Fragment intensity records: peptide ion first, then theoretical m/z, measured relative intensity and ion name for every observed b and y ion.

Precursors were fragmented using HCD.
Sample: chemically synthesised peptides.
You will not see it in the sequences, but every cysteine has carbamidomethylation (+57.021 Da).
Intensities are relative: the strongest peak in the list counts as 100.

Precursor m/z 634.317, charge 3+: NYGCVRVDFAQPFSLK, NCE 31
147.113|11 y1,
260.197|8 y2,
278.114|11 b2,
296.179|5 y5 2+,
335.135|1 b3,
347.229|11 y3,
494.297|2 y4,
591.350|47 y5,
654.359|4 y11 2+,
703.893|6 y12 2+,
719.409|3 y6,
783.909|14 y13 2+,
790.446|7 y7,
812.419|100 y14 2+,
893.951|10 y15 2+,
937.514|6 y8,
1052.541|1 y9

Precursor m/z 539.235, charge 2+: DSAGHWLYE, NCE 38
148.060|100 y1,
203.066|15 b2,
311.124|49 y2,
331.125|2 b4,
424.208|11 y3,
468.184|74 b5,
610.287|6 y4,
654.263|65 b6,
767.347|36 b7,
930.410|2 b8

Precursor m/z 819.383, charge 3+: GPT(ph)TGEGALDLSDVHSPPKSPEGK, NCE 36
147.113|6 y1,
155.081|18 b2,
204.134|23 y2,
333.177|3 y3,
336.096|11 b3,
420.235|3 y8 2+,
430.230|41 y4,
517.262|24 y5,
532.280|7 y10 2+,
581.814|6 y11 2+,
645.357|3 y6,
682.844|4 y13 2+,
739.386|12 y14 2+,
742.409|16 y7,
796.899|11 y15 2+,
839.462|100 y8,
853.441|9 y16 2+,
888.960|4 y17 2+,
917.471|15 y18 2+,
926.494|38 y9,
981.992|4 y19 2+,
1010.503|11 y20 2+,
1061.027|7 y21 2+,
1063.553|16 y10,
1162.621|6 y11,
1277.648|5 y12,
1364.680|8 y13,
1477.765|4 y14

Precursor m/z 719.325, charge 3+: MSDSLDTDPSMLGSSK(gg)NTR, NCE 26
175.119|2 y1,
219.080|10 b2,
334.107|4 b3,
390.210|3 y3,
421.139|6 b4,
432.220|5 y7 2+,
488.762|3 y8 2+,
554.282|2 y9 2+,
632.347|2 y4,
646.325|39 y11 2+,
649.250|2 b6,
703.838|7 y12 2+,
719.379|100 y5,
750.297|2 b7,
754.362|11 y13 2+,
806.411|11 y6,
811.876|22 y14 2+,
863.433|45 y7,
865.324|5 b8,
868.418|9 y15 2+,
911.934|7 y16 2+,
969.447|11 y17 2+,
976.517|21 y8,
1012.963|11 y18 2+,
1049.409|7 b10,
1107.557|5 y9,
1180.450|5 b11,
1194.590|3 y10,
1291.642|13 y11

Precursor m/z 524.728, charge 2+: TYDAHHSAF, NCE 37
166.086|13 y1,
237.123|100 y2,
265.118|6 b2,
380.145|4 b3,
406.670|3 b7 2+,
461.214|19 y4,
474.204|1 y8 2+,
588.241|3 b5,
598.273|5 y5,
669.310|5 y6,
725.300|2 b6,
784.337|13 y7,
812.332|1 b7,
947.401|2 y8

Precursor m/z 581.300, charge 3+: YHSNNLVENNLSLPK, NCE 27
147.113|4 y1,
244.166|40 y2,
301.130|9 b2,
308.627|11 b5 2+,
357.250|9 y3,
365.169|24 b6 2+,
414.704|5 b7 2+,
444.282|15 y4,
457.751|2 y8 2+,
479.225|2 b8 2+,
502.204|2 b4,
507.285|5 y9 2+,
557.366|11 y5,
593.268|5 b10 2+,
616.247|72 b5,
649.810|2 b11 2+,
671.409|10 y6,
693.326|1 b12 2+,
729.331|77 b6,
785.452|33 y7,
828.400|15 b7,
914.494|100 y8,
957.442|6 b8,
1013.563|31 y9,
1185.528|4 b10

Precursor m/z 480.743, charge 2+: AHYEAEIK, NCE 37
147.113|47 y1,
209.103|100 b2,
260.197|32 y2,
372.167|27 b3,
389.239|6 y3,
445.224|11 y7 2+,
460.277|12 y4,
501.209|20 b4,
572.246|19 b5,
589.319|7 y5,
701.289|16 b6,
752.383|18 y6,
814.373|1 b7

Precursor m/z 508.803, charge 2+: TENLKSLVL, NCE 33
132.102|100 y1,
231.098|95 b2,
231.170|32 y2,
345.140|56 b3,
393.721|4 b7 2+,
443.256|14 b8 2+,
458.225|35 b4,
559.381|27 y5,
586.320|15 b5,
672.465|11 y6,
673.352|42 b6,
786.436|71 b7,
885.504|25 b8,
915.551|3 y8

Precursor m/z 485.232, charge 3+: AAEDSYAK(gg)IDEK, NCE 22
143.081|43 b2,
147.113|11 y1,
272.124|4 b3,
276.155|22 y2,
373.706|10 y5 2+,
387.151|4 b4,
391.182|22 y3,
409.224|14 y6 2+,
474.183|5 b5,
490.756|7 y7 2+,
504.266|32 y4,
534.272|15 y8 2+,
589.770|3 b10 2+,
591.786|31 y9 2+,
637.246|7 b6,
656.307|100 y10 2+,
691.825|51 y11 2+,
746.404|25 y5,
817.441|33 y6,
980.505|4 y7,
1067.537|7 y8

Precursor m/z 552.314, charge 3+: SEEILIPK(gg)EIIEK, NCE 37
147.113|25 y1,
217.082|65 b2,
276.155|19 y2,
346.124|75 b3,
389.239|11 y3,
459.209|43 b4,
485.782|100 y7 2+,
502.324|10 y4,
542.324|4 y8 2+,
572.293|12 b5,
631.366|21 y5,
873.504|12 y6,
970.557|81 y7,
1083.641|10 y8,
1196.725|2 y9

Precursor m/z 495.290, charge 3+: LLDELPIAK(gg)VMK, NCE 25
147.113|17 y1,
227.175|45 b2,
278.153|14 y2,
342.202|6 b3,
345.702|9 y5 2+,
377.222|12 y3,
450.770|85 y7 2+,
471.245|33 b4,
507.312|22 y8 2+,
584.329|42 b5,
619.360|31 y4,
629.347|50 y10 2+,
681.382|27 b6,
685.889|29 y11 2+,
690.397|85 y5,
794.466|7 b7,
803.481|19 y6,
900.534|100 y7,
1013.618|6 y8

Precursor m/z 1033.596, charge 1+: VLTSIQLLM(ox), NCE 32
166.053|82 y1,
213.160|68 b2,
279.137|100 y2,
314.207|38 b3,
392.221|25 y3,
401.239|46 b4,
514.324|34 b5,
520.280|29 y4,
633.364|3 y5,
642.382|55 b6,
755.466|41 b7,
868.550|3 b8